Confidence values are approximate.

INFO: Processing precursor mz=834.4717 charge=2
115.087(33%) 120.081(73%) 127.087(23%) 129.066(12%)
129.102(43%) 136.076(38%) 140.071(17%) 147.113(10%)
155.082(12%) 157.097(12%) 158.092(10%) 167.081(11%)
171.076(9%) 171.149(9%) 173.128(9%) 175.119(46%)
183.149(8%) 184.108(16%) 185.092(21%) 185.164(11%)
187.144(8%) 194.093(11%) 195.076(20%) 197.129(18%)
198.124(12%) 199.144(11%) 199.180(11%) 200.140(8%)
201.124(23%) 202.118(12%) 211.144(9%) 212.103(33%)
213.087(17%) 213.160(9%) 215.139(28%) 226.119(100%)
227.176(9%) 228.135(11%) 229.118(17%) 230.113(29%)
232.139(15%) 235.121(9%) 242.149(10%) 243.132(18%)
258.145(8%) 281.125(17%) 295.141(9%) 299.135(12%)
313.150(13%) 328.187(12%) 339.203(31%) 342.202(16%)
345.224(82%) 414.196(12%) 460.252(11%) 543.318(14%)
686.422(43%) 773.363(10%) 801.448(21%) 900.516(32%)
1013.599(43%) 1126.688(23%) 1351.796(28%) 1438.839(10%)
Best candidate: QTSPQIIVDLLDIGR
Estimated confidence: confident, 99%
Mods: none | Elemental formula: C73H126N20O24 | Calculated monoisotopic mass: 1666.9254 Da | Share of listed intensity explained: 43% | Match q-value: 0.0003 | Measured neutral mass: 1666.929 Da | Order taken from the database: Q1-T2
Peak identities:
175.119 y1
232.139 y2
345.224 y3
460.252 y4
686.422 y6
801.448 y7
900.516 y8
1013.599 y9
1126.688 y10
1351.796 y12
1438.839 y13
230.113 b2
414.196 b4
158.092 y1-NH3
212.103 b2-H2O
213.087 b2-NH3
299.135 b3-H2O
202.118 a2
295.141 SPQ-H2O internal
313.150 SPQ internal
328.187 IVD internal
339.203 PQI internal
342.202 DLL internal

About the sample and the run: Protease used: trypsin. Spectra were acquired by HCD fragmentation.